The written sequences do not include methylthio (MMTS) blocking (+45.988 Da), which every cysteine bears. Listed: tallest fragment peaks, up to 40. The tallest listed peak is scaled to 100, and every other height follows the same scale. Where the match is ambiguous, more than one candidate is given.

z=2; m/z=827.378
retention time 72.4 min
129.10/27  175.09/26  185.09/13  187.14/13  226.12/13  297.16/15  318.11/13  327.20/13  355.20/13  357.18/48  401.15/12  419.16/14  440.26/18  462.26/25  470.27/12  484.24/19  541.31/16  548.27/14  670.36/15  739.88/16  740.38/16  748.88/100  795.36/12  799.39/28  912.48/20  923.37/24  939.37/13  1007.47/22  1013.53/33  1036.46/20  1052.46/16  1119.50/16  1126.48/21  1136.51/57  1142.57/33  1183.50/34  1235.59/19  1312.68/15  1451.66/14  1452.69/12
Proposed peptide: AMDTVEDDMAISVEK (90%)
Modified residues: none | Calculated monoisotopic mass: 1652.7273 Da | Backbone bonds with an ion: 6 of 14 | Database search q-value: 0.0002
Assigned peaks: y4 462.26, y9 1007.47, y10 1136.51, y11 1235.59, y13 1451.66, b3 318.11, b4 419.16, y1-H2O 129.10, y10-NH3 1119.50, b4-H2O 401.15, a2 175.09

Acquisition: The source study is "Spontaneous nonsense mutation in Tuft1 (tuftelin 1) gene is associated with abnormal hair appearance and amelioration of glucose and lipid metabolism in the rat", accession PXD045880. The material is from Rattus norvegicus. The sample: strain: BXH6 recombinant inbred; material: liver; genotype: wild type. Digestion enzyme: trypsin. Tandem mass spectra were obtained on Orbitrap Exploris 480 by means of HCD fragmentation.